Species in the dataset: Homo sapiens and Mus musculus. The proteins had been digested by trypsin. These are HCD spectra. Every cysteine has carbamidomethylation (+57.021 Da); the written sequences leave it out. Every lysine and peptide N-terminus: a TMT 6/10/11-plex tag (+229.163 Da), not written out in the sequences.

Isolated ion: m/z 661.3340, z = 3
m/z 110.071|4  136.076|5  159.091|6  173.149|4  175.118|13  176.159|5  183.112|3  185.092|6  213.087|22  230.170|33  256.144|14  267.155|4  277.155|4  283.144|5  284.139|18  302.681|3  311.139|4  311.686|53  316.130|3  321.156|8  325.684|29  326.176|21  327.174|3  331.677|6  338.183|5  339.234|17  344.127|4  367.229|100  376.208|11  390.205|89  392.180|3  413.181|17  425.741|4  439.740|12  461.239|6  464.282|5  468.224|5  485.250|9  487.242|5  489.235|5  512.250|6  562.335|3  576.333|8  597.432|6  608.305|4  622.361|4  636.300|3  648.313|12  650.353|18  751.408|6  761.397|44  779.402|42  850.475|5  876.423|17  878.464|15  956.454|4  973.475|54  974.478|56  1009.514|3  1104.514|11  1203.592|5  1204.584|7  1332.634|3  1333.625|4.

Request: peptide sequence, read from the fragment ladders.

The precursor is at m/z 661.3340, its charge is 3+, and its neutral mass is 1980.980 Da.

Take water plus a proton (19.018) as the start and read the y series from the C-terminus:
y1 175.118: +156.100 = R
y2 338.183: +163.065 = Y
y3 485.250: +147.067 = F
y4 648.313: +163.063 = Y
y5 761.397: +113.084 = L/I
y6 876.423: +115.026 = D
y7 973.475: +97.052 = P
y8 1104.514: +131.039 = M
y9 1203.592: +99.078 = V
y10 1332.634: +129.042 = E
Mass difference, last y ion to MH+: 649.35 = a gap, not read here

b ladder from the N-terminus, baseline proton = 1.007:
b1 367.229: +366.222 = H with the terminal +229.16
b2 464.282: +97.053 = P
b4 779.402: +315.120 = possibly E + W (order not shown)
b5 878.464: +99.062 = V
b6 1009.514: +131.050 = M

The complement of y 1332.634 lies 186.08 from b 464.282: W

The spectrum matches HPWEVMPDLYFYR, whose calculated mass is 1980.976 Da. The mass differences alone cannot distinguish L from I.

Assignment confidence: 99%
Peak identities: 110.071 immonium H, 136.076 immonium Y, 159.091 immonium W, 175.118 y(1), 185.092 internal PD-CO, 213.087 internal PD, 230.170 intact tag, 256.144 internal PW-CO, 277.155 internal LY, 283.144 internal YF-CO, 284.139 internal PW, 311.139 internal YF, 316.130 internal WE, 321.156 y(2)-NH3, 325.684 b(3)++, 338.183 y(2), 339.234 a(1), 344.127 internal MPD, 367.229 b(1), 390.205 b(4)++, 392.180 internal DLY, 413.181 internal PWE, 439.740 b(5)++, 464.282 b(2), 468.224 y(3)-NH3, 485.250 y(3), 487.242 y(7)++, 489.235 internal PDLY, 512.250 internal PWEV, 622.361 a(3), 636.300 internal PDLYF, 648.313 y(4), 751.408 a(4), 761.397 y(5), 779.402 b(4), 850.475 a(5), 876.423 y(6), 878.464 b(5), 956.454 y(7)-NH3, 973.475 y(7), 974.478 y(7) 13C, 1009.514 b(6), 1104.514 y(8), 1203.592 y(9), 1332.634 y(10)